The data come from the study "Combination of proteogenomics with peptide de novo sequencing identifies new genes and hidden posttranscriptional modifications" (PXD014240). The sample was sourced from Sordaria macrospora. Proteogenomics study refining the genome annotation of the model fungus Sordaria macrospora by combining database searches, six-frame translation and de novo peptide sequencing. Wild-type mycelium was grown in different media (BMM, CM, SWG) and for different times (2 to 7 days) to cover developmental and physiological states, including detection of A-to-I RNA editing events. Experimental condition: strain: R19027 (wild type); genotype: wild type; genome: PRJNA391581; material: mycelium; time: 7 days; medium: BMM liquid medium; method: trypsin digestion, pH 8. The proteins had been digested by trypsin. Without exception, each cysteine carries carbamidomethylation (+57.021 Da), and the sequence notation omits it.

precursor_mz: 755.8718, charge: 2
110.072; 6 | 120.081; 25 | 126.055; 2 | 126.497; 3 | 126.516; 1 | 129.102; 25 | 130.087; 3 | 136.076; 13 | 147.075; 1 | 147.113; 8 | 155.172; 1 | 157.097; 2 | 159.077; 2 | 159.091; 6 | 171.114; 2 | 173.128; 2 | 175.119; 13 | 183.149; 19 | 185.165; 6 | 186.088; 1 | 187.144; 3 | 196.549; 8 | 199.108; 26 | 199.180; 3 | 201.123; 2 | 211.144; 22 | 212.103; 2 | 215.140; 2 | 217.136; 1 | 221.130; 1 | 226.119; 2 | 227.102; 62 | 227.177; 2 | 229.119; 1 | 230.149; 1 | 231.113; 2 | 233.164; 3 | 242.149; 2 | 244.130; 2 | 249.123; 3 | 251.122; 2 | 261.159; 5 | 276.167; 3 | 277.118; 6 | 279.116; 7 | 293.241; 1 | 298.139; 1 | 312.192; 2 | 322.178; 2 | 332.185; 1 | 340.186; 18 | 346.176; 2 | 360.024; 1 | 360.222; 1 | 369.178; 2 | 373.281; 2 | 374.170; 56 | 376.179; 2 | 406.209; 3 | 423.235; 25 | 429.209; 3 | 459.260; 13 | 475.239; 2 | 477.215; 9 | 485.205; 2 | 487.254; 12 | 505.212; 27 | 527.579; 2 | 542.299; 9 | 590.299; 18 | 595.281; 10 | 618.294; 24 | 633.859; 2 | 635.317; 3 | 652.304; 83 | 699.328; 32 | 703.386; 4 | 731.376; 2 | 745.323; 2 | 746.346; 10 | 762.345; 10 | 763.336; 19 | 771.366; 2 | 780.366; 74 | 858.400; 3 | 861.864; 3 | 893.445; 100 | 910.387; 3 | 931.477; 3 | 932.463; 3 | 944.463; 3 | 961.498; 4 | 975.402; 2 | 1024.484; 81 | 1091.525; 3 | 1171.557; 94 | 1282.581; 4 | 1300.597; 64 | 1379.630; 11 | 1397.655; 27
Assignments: 175.119 y1+ | 276.167 y2+ | 423.235 y3+ | 595.281 y5+ | 652.304 y6+ | 780.366 y7+ | 893.445 y8+ | 1024.484 y9+ | 1171.557 y10+ | 1300.597 y11+ | 1397.655 y12+ | 699.328 y12++ | 211.144 b2+ | 340.186 b3+ | 487.254 b4+ | 618.294 b5+ | 731.376 b6+ | 406.209 y3-NH3+ | 762.345 y7-H2O+ | 763.336 y7-NH3+ | 1282.581 y11-H2O+ | 1379.630 y12-H2O+ | 322.178 b3-H2O+ | 183.149 a2+ | 312.192 a3+ | 459.260 a4+ | 590.299 a5+ | 703.386 a6+ | 186.088 internal QG | 199.108 internal PE-CO | 221.130 internal FT-CO | 227.102 internal PE | 231.113 internal FT-H2O | 242.149 internal LQ | 249.123 internal FT | 251.122 internal FM-CO | 277.118 internal EF | 279.116 internal FM | 374.170 internal PEF | 505.212 internal PEFM | 120.081 imm(F)
Possible peptides: {"IPEFMLQGGDFTR": 0.99}
Modified residues: none; Molecular formula: C68H103N17O20S; Calculated monoisotopic mass: 1509.7286 Da; Bond coverage: 11 of 12; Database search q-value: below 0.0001; Protein match: Peptidyl-prolyl cis-trans isomerase (SMACR_01404, A0A8S8ZUD7); Location: 112-124